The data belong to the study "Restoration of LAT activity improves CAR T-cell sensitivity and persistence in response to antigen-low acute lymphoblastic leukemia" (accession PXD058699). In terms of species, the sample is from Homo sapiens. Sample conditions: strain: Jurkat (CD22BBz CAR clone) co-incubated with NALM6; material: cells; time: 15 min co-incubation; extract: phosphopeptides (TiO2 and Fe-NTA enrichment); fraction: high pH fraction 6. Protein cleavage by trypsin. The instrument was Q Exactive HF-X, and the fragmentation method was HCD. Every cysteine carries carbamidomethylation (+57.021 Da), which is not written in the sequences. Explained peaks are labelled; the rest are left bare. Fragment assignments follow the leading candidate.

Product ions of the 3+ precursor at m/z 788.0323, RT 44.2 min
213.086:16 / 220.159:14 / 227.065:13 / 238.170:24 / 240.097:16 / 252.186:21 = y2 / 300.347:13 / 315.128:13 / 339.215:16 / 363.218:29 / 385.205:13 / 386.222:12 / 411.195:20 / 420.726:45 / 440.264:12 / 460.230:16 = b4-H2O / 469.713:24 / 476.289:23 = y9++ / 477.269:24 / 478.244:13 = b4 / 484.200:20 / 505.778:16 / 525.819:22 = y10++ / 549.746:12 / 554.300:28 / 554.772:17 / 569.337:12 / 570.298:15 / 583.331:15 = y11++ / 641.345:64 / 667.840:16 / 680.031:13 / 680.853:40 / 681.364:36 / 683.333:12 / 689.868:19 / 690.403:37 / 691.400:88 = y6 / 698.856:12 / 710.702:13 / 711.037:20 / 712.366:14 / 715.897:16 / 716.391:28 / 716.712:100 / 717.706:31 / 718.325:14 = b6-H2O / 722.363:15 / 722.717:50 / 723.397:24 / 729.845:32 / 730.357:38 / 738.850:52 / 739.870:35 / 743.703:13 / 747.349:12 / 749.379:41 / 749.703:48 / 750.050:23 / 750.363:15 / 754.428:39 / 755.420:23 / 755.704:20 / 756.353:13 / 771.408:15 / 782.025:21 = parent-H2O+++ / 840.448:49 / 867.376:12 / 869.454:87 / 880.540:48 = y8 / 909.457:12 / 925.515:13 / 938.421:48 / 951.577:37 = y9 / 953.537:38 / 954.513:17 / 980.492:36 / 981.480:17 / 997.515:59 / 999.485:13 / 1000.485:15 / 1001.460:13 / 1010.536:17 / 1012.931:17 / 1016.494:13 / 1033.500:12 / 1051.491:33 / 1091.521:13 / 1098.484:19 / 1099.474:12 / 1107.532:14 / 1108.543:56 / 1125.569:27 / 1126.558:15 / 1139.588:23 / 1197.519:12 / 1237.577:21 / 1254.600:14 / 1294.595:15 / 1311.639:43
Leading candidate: ESK[Label:2H(4)]EEET[Phospho]S[Phospho]IDVAGK[Label:2H(4)]PNEVTK[Label:2H(4)] (0.40); or ES[Phospho]K[Label:2H(4)]EEETS[Phospho]IDVAGK[Label:2H(4)]PNEVTK[Label:2H(4)] (0.10); or anything else (0.50)
Too few site-determining ions to place the modification firmly.